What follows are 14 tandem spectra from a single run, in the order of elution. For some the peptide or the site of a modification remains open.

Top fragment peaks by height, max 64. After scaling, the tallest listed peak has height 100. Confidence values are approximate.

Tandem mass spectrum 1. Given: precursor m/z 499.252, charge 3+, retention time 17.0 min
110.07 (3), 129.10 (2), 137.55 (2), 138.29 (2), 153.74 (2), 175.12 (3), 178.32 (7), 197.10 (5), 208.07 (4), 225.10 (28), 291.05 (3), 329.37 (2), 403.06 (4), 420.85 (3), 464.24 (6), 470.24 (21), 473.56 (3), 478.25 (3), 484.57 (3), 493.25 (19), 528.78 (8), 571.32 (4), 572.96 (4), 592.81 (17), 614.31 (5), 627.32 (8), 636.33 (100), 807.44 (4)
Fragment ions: 175.12 = y_1 +R, 571.32 = y_5, 478.25 = y_8 2+ +MPR, 528.78 = y_9 2+ +T, 592.81 = y_10 2+ +Q, 636.33 = y_11 2+ +S, 470.24 = y_12 3+ +H, 225.10 = b_2 +SH, 807.44 = y_7-NH3, 627.32 = y_11-H2O 2+, 197.10 = a_2, 493.25 = parent-H2O 3+, 110.07 = immonium H
Sequence: SHSQTMPRPTPTR, 98%
Share of listed intensity explained: 81%; Bond coverage: 7 of 12; Stretches of unproven order: M6-R8, P9-T12

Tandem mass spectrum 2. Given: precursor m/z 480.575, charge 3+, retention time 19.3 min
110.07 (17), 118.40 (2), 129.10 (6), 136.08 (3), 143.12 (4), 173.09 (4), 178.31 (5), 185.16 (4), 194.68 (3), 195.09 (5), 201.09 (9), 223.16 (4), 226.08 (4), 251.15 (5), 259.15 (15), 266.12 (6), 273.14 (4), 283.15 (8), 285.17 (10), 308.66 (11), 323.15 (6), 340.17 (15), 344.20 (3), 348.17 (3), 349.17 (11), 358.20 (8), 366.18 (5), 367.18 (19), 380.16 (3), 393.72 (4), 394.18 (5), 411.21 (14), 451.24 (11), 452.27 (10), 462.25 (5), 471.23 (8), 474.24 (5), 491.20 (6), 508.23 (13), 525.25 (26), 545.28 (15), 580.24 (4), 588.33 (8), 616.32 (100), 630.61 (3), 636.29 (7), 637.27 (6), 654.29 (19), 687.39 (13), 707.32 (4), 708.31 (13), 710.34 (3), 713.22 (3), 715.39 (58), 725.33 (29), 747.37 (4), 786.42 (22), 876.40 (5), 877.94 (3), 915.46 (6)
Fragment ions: no assignments
Sequence: unidentified

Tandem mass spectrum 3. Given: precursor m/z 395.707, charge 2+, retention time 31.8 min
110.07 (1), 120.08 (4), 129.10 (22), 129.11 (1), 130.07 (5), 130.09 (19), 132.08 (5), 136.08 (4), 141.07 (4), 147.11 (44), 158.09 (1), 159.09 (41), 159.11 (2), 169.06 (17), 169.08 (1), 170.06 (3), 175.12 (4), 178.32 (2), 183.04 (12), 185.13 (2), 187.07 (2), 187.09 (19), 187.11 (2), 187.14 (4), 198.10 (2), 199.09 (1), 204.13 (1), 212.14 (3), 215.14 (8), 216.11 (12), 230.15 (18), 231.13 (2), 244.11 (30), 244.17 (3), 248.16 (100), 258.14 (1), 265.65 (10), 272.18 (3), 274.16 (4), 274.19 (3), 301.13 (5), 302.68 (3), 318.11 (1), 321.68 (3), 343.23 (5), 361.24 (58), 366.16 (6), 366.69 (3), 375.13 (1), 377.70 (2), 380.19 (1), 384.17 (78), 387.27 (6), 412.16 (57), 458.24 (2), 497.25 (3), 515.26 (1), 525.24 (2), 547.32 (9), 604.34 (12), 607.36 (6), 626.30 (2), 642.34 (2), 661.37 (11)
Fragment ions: 147.11 = y_1 +K, 248.16 = y_2 +T, 361.24 = y_3 +I, 547.32 = y_4 +W, 274.16 = y_4 2+, 604.34 = y_5 +G, 302.68 = y_5 2+, 661.37 = y_6 +G, 187.07 = b_2 +EG, 129.10 = y_1-H2O, 130.09 = y_1-NH3, 230.15 = y_2-H2O, 231.13 = y_2-NH3, 343.23 = y_3-H2O, 265.65 = y_4-NH3 2+, 169.06 = b_2-H2O, 412.16 = b_4-H2O, 525.24 = b_5-H2O, 626.30 = b_6-H2O, 187.14 = int. IT-CO, 215.14 = int. IT, 216.11 = int. GW-CO, 244.11 = int. GW, 301.13 = int. GGW, 458.24 = int. GWIT, 159.09 = immonium W
Sequence: EGGWITK, 95%
Share of listed intensity explained: 71%; Bond coverage: 6 of 6; Stretches of unproven order: none

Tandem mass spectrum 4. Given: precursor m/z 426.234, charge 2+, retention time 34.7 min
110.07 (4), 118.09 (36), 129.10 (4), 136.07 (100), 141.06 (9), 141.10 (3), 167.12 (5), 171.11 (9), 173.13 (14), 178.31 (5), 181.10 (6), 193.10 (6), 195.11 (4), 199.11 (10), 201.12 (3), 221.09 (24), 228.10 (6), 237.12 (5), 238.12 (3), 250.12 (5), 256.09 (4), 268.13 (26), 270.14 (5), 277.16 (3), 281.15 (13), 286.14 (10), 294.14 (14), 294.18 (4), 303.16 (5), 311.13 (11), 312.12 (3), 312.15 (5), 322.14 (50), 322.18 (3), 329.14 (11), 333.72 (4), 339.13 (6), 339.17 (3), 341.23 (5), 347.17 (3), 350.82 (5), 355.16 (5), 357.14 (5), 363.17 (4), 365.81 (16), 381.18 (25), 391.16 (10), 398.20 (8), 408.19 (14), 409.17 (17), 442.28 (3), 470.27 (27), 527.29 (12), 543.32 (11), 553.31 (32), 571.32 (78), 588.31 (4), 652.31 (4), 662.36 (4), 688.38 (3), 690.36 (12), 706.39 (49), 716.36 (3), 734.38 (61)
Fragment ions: no assignments
Sequence: none found

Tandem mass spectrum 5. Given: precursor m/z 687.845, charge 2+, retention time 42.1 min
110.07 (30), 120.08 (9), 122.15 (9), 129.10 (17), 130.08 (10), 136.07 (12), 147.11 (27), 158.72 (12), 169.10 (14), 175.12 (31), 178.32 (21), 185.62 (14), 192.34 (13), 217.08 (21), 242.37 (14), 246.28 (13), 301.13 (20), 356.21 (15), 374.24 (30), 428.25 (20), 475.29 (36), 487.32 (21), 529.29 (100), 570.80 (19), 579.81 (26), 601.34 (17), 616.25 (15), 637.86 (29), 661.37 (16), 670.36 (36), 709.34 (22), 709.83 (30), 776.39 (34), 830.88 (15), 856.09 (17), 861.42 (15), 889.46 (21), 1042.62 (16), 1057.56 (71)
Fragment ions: 175.12 = y_1 +R, 661.37 = y_6, 776.39 = y_7 +D, 889.46 = y_8 +L, 1057.56 = y_10 +PA, 529.29 = y_10 2+, 579.81 = y_11 2+ +T, 217.08 = b_2 +SE, 570.80 = y_11-H2O 2+
Sequence: SETPALDQSLASR, 90%
Share of listed intensity explained: 37%; Bond coverage: 6 of 12; Stretches of unproven order: S1-E2, P4-A5, Q8-S12

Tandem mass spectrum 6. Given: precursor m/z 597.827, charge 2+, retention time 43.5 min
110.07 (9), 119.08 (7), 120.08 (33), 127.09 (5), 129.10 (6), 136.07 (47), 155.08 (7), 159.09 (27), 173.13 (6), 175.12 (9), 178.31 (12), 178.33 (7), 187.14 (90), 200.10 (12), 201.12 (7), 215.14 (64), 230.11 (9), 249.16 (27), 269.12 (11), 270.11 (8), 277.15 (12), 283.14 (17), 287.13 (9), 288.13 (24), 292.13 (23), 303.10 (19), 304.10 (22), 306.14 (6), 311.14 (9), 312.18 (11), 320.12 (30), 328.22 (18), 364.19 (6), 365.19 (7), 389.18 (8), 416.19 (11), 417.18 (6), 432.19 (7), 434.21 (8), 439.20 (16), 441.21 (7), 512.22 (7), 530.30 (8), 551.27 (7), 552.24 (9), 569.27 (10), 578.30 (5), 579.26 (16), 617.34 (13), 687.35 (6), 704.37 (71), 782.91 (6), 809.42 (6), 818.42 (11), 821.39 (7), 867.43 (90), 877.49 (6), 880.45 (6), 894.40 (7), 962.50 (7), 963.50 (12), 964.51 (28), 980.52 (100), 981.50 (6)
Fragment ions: 175.12 = y_1 +R, 530.30 = y_5, 617.34 = y_6 +S, 704.37 = y_7 +S, 867.43 = y_8 +Y, 980.52 = y_9 +L, 215.14 = b_2 +TI, 328.22 = b_3 +L, 687.35 = y_7-NH3, 962.50 = y_9-H2O, 187.14 = a_2, 249.16 = int. LY-CO, 277.15 = int. LY, 364.19 = int. LYS, 136.07 = immonium Y
Sequence: TILYSSGNLAR, 95%
Share of listed intensity explained: 51%; Bond coverage: 6 of 10; Stretches of unproven order: T1-I2, G7-A10

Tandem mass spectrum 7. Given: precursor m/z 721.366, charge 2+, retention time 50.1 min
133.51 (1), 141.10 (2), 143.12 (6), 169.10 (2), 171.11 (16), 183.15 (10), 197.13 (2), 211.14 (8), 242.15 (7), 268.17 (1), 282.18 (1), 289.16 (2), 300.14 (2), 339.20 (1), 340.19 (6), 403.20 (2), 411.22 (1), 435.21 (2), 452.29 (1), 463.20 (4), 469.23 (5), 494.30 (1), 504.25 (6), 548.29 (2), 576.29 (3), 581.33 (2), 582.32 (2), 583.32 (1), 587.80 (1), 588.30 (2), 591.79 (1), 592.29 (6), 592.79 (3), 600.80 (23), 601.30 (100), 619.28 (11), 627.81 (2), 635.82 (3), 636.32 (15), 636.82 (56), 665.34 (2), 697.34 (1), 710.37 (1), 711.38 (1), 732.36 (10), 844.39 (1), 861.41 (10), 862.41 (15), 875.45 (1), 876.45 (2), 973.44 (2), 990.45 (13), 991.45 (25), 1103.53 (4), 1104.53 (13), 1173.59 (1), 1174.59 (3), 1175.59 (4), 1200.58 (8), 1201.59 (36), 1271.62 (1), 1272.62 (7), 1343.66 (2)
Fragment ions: 289.16 = y_3 +GGR, 403.20 = y_4 +N, 504.25 = y_5 +T, 619.28 = y_6 +D, 732.36 = y_7 +I, 861.41 = y_8 +E, 990.45 = y_9 +E, 1103.53 = y_10 +L, 1200.58 = y_11 +P, 600.80 = y_11 2+, 1271.62 = y_12 +A, 171.11 = b_2 +VA, 242.15 = b_3 +A, 339.20 = b_4 +P, 452.29 = b_5 +L, 581.33 = b_6 +E, 710.37 = b_7 +E, 591.79 = y_11-H2O 2+, 143.12 = a_2, 282.18 = int. APL, 340.19 = int. PLE, 411.22 = int. APLE, 469.23 = int. PLEE, 697.34 = int. PLEEID
Sequence: VAAPLEEIDTNGGR, 99%
Share of listed intensity explained: 29%; Bond coverage: 10 of 13; Stretches of unproven order: V1-A2, G12-R14

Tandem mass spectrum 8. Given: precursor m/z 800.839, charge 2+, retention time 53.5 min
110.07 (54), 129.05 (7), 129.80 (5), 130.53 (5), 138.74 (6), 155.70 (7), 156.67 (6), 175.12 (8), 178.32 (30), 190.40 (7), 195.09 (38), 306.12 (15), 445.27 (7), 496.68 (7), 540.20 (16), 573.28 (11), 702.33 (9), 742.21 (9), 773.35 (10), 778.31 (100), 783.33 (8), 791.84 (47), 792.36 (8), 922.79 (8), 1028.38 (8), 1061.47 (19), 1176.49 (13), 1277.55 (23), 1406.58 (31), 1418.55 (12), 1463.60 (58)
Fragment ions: no assignments
Sequence: unassigned

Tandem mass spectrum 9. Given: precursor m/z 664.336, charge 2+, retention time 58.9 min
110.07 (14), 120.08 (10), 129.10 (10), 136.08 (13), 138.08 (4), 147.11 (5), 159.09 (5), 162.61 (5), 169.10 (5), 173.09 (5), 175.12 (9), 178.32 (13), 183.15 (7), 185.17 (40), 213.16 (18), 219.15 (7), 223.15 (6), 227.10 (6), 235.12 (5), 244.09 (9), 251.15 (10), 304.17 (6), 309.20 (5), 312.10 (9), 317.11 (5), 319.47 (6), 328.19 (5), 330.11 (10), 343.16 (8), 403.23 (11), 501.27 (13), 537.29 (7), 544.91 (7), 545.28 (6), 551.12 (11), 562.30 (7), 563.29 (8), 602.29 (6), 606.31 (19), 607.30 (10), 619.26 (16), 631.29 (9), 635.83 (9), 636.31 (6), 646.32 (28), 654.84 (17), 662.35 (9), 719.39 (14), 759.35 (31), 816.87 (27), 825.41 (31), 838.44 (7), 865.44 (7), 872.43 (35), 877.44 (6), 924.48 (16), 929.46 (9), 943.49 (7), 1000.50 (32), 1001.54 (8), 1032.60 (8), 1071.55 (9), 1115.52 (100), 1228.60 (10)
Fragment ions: no assignments
Sequence: not identified

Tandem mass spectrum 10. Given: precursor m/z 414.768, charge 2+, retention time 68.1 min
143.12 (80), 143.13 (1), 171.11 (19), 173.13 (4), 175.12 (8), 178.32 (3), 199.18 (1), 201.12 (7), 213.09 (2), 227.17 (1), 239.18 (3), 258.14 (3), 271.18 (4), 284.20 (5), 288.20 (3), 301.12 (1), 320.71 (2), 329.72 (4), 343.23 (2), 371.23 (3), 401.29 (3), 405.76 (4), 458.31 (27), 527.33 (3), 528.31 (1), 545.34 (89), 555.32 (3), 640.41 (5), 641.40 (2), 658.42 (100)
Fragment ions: 175.12 = y_1 +R, 288.20 = y_2 +I, 401.29 = y_3 +L, 458.31 = y_4 +G, 545.34 = y_5 +S, 658.42 = y_6 +L, 329.72 = y_6 2+, 171.11 = b_2 +GI, 284.20 = b_3 +L, 371.23 = b_4 +S, 271.18 = y_2-NH3, 527.33 = y_5-H2O, 528.31 = y_5-NH3, 640.41 = y_6-H2O, 641.40 = y_6-NH3, 320.71 = y_6-H2O 2+, 143.12 = a_2, 343.23 = a_4, 405.76 = parent-H2O 2+, 173.13 = int. LS-CO, 199.18 = int. IL-CO, 201.12 = int. LS, 227.17 = int. IL, 258.14 = int. LSG
Sequence: GILSGLIR, 95%
Share of listed intensity explained: 96%; Bond coverage: 6 of 7; Stretches of unproven order: G1-I2

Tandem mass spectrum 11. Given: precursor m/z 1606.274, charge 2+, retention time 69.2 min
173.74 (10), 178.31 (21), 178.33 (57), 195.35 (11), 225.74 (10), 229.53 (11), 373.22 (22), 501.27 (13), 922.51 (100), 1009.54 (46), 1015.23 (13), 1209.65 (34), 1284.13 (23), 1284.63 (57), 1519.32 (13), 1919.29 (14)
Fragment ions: 373.22 = y_3 +PTR, 501.27 = y_4 +Q, 922.51 = y_8, 1009.54 = y_9 +S, 1209.65 = y_11 +SL, 1284.13 = y_26 2+, 1284.63 = y_26 2+ 13C
Sequence: LSISEDPSQGGSGWGTSEGAVSLSPPVQQPTR, 60%

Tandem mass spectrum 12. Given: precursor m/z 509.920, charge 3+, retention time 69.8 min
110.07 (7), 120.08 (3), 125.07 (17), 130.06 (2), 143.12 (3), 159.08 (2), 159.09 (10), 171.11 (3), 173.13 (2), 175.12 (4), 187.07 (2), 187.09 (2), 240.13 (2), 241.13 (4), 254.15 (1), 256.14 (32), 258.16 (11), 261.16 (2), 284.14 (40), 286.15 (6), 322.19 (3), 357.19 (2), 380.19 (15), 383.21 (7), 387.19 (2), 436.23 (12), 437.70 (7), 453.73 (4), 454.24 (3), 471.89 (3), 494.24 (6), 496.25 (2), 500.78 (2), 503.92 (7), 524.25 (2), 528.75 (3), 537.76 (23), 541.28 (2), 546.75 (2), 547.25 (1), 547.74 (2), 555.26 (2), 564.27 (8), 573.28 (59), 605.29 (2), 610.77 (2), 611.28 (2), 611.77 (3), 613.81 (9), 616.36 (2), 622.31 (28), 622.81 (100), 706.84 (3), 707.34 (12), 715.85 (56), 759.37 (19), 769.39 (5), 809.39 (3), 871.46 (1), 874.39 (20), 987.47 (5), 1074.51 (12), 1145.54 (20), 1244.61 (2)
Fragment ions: no assignments
Sequence: unknown

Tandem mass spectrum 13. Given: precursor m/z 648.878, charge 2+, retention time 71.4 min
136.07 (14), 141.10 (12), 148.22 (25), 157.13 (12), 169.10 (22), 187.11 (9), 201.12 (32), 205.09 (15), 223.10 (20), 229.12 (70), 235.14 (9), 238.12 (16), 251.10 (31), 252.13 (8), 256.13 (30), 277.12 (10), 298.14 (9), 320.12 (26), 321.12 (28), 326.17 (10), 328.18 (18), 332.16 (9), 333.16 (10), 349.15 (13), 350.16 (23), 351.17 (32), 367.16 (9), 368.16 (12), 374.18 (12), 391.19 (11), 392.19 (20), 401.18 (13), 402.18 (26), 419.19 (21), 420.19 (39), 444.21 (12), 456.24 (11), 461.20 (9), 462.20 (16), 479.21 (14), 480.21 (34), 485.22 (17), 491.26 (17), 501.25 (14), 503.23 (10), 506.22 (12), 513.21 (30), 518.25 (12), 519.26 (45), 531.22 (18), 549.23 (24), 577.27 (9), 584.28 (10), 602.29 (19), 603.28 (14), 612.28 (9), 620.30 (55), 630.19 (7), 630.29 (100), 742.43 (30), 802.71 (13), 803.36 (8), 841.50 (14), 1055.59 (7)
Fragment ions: no assignments
Sequence: no confident match

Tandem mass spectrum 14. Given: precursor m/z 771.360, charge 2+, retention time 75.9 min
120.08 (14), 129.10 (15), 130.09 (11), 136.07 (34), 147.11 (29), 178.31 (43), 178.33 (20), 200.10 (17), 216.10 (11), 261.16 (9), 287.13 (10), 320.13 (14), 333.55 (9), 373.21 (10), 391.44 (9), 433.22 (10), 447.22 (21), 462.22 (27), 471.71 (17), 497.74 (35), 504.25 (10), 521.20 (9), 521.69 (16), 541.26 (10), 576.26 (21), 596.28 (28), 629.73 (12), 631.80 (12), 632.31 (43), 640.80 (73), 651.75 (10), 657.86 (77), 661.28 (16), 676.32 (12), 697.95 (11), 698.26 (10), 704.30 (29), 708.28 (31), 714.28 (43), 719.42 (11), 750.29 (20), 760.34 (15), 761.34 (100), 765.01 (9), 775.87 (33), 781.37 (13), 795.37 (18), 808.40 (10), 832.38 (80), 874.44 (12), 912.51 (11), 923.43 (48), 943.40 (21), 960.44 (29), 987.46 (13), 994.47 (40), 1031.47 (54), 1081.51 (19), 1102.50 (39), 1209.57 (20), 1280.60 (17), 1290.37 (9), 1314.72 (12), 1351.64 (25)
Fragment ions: no assignments
Sequence: unassigned

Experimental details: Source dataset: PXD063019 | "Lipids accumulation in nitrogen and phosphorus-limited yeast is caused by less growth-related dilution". Species listed for the study: Yarrowia lipolytica and Rhodotorula toruloides. Experimental condition: strain: IFO0880; material: cells; method: label-free data-dependent acquisition, Orbitrap Fusion Lumos. The protease here was trypsin. MS2 fragmentation method: HCD.